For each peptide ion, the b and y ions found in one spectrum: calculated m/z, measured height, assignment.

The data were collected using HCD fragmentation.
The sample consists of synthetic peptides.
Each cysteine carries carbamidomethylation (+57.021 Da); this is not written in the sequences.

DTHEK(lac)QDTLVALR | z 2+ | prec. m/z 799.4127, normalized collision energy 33
175.119: 51.5 [y1]
288.203: 10.2 [y2]
354.141: 48.6 [b3]
359.240: 26.5 [y3]
458.309: 10.5 [y4]
483.183: 41.3 [b4]
571.393: 6.7 [y5]
672.440: 40.0 [y6]
683.299: 21.8 [b5]
691.375: 79.8 [y11++]
741.899: 26.9 [y12++]
787.467: 39.1 [y7]
811.358: 5.8 [b6]
915.526: 62.3 [y8]
926.385: 8.6 [b7]
1027.433: 4.8 [b8]
1115.642: 100.0 [y9]
1140.517: 5.3 [b9]
1239.585: 4.6 [b10]
1244.684: 97.1 [y10]
1381.743: 4.3 [y11]

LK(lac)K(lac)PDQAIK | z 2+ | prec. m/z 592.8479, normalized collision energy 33
147.113: 16.6 [y1]
260.197: 5.3 [y2]
314.207: 40.3 [b2]
331.234: 10.1 [y3]
363.705: 2.9 [b5++]
427.735: 1.7 [b6++]
436.248: 6.9 [y7++]
459.293: 13.3 [y4]
514.324: 21.0 [b3]
536.306: 8.8 [y8++]
574.320: 5.4 [y5]
671.372: 100.0 [y6]
854.462: 3.4 [b6]
871.488: 74.2 [y7]
925.499: 3.7 [b7]
1071.604: 7.9 [y8]

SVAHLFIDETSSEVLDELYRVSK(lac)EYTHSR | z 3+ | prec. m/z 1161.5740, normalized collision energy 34
175.119: 18.8 [y1]
187.108: 6.2 [b2]
258.145: 5.5 [b3]
395.204: 100.0 [b4]
508.288: 86.7 [b5]
655.356: 43.0 [b6]
768.440: 18.5 [b7]
883.467: 7.5 [b8]
1012.510: 9.6 [b9]
1034.029: 26.2 [y16++]
1300.627: 5.6 [y21++]

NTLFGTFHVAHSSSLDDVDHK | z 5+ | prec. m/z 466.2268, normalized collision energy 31
142.589: 13.0 [y2++]
147.113: 81.1 [y1]
200.103: 15.8 [y3++]
216.098: 36.8 [b2]
249.637: 34.3 [y4++]
284.172: 100.0 [y2]
307.151: 17.0 [y5++]
310.151: 2.9 [y8+++]
329.182: 8.8 [b3]
364.664: 16.1 [y6++]
399.199: 34.6 [y3]
413.858: 9.2 [y11+++]
421.206: 8.6 [y7++]
464.722: 12.3 [y8++]
498.267: 13.5 [y4]
516.246: 1.3 [y14+++]
551.754: 6.8 [y10++]
565.269: 7.3 [y15+++]
598.952: 4.6 [y16+++]
613.294: 21.6 [y5]
617.959: 22.8 [y17+++]
655.802: 0.5 [y12++]
666.982: 12.3 [y18+++]
728.321: 33.3 [y6]
800.399: 3.4 [b15++]
841.405: 17.0 [y7]
897.924: 3.2 [y16++]
928.437: 7.7 [y8]
1015.469: 8.4 [y9]
1102.501: 4.2 [y10]
1239.560: 1.9 [y11]

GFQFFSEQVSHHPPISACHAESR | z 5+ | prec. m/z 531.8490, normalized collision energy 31
175.119: 96.6 [y1]
205.097: 62.2 [b2]
262.151: 29.4 [y2]
300.148: 49.4 [y5++]
391.194: 9.3 [y3]
408.865: 20.6 [y11+++]
415.682: 11.3 [y7++]
454.551: 25.4 [y12+++]
459.198: 29.3 [y8++]
462.231: 54.9 [y4]
480.224: 3.7 [b4]
500.237: 18.9 [y13+++]
529.248: 16.4 [y14+++]
562.271: 5.3 [y15+++]
564.267: 9.8 [y10++]
599.290: 46.5 [y5]
609.293: 51.6 [b16+++]
612.793: 100.0 [y11++]
627.293: 5.3 [b5]
647.971: 6.1 [y17+++]
676.982: 35.8 [y18+++]
726.004: 17.2 [y19+++]
749.852: 3.7 [y13++]
759.320: 5.6 [y6]
793.368: 5.2 [y14++]
830.357: 4.0 [y7]
842.902: 15.7 [y15++]
917.389: 6.1 [y8]
1014.969: 7.0 [y18++]
1030.474: 3.8 [y9]
1127.526: 2.4 [y10]
1224.579: 30.4 [y11]

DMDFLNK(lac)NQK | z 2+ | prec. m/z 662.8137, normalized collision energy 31
147.113: 100.0 [y1]
247.075: 52.1 [b2]
275.171: 11.4 [y2]
352.190: 7.3 [y5++]
362.102: 78.0 [b3]
389.214: 32.7 [y3]
482.267: 13.9 [y7++]
509.170: 10.0 [b4]
525.732: 2.3 [b8++]
589.330: 23.3 [y4]
605.300: 22.0 [y9++]
622.254: 3.5 [b5]
703.373: 19.3 [y5]
816.457: 17.9 [y6]
963.526: 10.6 [y7]
1078.553: 13.1 [y8]

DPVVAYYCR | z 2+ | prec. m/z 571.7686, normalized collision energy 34
175.119: 25.3 [y1]
213.087: 36.8 [b2]
312.155: 48.0 [b3]
331.142: 1.8 [y4++]
335.150: 3.5 [y2]
411.224: 10.5 [b4]
482.261: 3.1 [b5]
498.213: 11.8 [y3]
661.276: 29.5 [y4]
732.313: 100.0 [y5]
831.382: 88.7 [y6]
930.450: 23.2 [y7]

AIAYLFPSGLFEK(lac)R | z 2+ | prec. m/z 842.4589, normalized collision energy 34
175.119: 8.7 [y1]
185.128: 18.0 [b2]
256.166: 26.6 [b3]
375.235: 11.0 [y2]
419.229: 17.9 [b4]
503.272: 5.5 [y8++]
504.278: 2.2 [y3]
532.313: 2.5 [b5]
576.806: 1.2 [y9++]
651.346: 2.3 [y4]
679.381: 0.7 [b6]
750.398: 0.8 [y12++]
764.430: 1.0 [y5]
821.452: 3.6 [y6]
908.484: 7.6 [y7]
1005.536: 100.0 [y8]
1152.605: 41.5 [y9]
1265.689: 18.8 [y10]
1428.752: 4.7 [y11]
1499.789: 4.0 [y12]